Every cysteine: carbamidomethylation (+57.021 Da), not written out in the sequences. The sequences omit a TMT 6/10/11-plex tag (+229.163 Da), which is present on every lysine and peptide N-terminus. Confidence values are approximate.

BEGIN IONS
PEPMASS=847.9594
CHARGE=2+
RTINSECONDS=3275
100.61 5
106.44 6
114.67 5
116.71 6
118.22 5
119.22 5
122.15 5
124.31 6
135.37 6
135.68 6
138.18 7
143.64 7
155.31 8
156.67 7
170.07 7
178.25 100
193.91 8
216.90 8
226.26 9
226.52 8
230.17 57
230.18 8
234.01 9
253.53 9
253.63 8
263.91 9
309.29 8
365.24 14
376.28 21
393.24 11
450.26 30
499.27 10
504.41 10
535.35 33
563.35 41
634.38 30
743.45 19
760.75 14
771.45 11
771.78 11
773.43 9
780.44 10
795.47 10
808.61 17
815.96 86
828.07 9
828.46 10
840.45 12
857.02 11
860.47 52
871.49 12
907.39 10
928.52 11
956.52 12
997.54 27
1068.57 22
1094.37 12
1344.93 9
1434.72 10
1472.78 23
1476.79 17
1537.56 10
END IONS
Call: YGIAHGQM(+15.99)SEK
How sure: 99%
Next best: -
Mods: oxidation on M8
Precursor mass error: +10.6 ppm
Explained intensity: 49%
Bond coverage: 8 of 10
From protein: Transcription-repair-coupling factor (mfd, B8FZB7)
Protein positions: 885-895
Precursor neutral mass: 1693.904 Da
Identified fragments: 815.96 (precursor-CH4SO++) | 230.17 (intact tag) | 860.47 (y6-CH4SO) | 563.35 (b3) | 535.35 (a3) | 450.26 (b2) | 634.38 (b4) | 997.54 (y7-CH4SO) | 1068.57 (y8-CH4SO) | 376.28 (y1) | 743.45 (a5) | 365.24 (a1) | 956.52 (b7) | 771.45 (b5) | 928.52 (a7) | 393.24 (b1) | 828.46 (b6)

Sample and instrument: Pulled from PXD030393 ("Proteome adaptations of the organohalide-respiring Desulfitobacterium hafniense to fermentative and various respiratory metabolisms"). Organism of origin: Desulfitobacterium hafniense DCB-2. Conditions of this sample: strain: DCB-2; material: cells; extract: OFF-Gel peptide fraction; fraction: 09. Proteins were proteolysed with trypsin. Fragment spectra were generated by HCD and measured on Orbitrap Fusion Lumos.